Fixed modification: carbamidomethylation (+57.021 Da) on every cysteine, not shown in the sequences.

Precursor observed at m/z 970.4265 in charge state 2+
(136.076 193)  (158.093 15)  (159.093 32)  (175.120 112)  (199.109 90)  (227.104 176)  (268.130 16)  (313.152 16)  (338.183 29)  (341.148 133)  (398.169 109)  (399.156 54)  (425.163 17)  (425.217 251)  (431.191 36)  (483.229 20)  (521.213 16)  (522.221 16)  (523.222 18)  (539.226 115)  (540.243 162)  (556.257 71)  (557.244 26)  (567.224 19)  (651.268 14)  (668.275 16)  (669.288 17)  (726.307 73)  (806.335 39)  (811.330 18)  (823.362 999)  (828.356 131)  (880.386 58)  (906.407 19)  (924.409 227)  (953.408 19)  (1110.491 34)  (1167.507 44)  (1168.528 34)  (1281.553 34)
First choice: [Acetyl]-LNYPENGWTPGEDSYR (confident, 99%)
PTMs: acetylation on the N-terminus
Molecular formula: C86H118N22O30
Precursor mass error: +0.0 ppm
Matched intensity: 80%
Order taken from the database: L1-E5
Ion assignments:
mz,ion
136.076,imm(Y)
158.093,y1-NH3
159.093,imm(W)
175.120,y1
199.109,internal TP
227.104,internal PE
338.183,y2
341.148,internal PEN
398.169,internal PENG
425.217,y3
523.222,y4-NH3
540.243,y4
669.288,y5
726.307,y6
806.335,y7-NH3
823.362,y7
906.407,y8-H2O
924.409,y8
1110.491,y9
1167.507,y10
1281.553,y11

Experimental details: The sample comes from Homo sapiens. Digest: trypsin. Fragmentation: HCD.